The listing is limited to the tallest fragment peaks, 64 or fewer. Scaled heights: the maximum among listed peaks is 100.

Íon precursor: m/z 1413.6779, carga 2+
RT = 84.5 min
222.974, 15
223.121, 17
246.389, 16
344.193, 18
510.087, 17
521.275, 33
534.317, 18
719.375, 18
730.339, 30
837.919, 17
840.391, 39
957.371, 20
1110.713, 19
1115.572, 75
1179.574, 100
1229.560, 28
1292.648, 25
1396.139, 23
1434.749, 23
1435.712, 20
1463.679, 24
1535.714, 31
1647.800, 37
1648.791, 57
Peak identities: 521.275 = y4, 840.391 = y7 +GFD, 1179.574 = y10 +PEL, 1292.648 = y11 +L, 1434.749 = y13 +AA, 730.339 = b7, 1229.560 = b11, 1463.679 = b13 +YA, 1647.800 = b15 +AL, 344.193 = y3-CH4SO, 719.375 = y6-CH4SO, 1115.572 = y10-CH4SO, 1648.791 = b15 M+1
Rank 1: DKSGNLDEQEIYAALPELGFDLNM[Oxidation]K
Assignment confidence: 90%
Precursor mass error: -0.6 ppm | Intensity explained: 71% | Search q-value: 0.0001 | Source protein: Grainin 1 (EHI_167300, C4MAF9) | Residues: 124-148 | Protein's organism: Entamoeba histolytica

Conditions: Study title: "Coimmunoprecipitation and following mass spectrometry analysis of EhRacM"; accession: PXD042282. Taxon: Entamoeba histolytica HM-1:IMSS. Sample conditions: strain: HM-1:IMSS; material: trophozoites; genotype: HA-EhRacM overexpression; treatment: DSP crosslinking; medium: BIS medium; extract: anti-HA co-immunoprecipitation eluate. Proteins were proteolysed with trypsin. Acquisition was done on Orbitrap Fusion Lumos.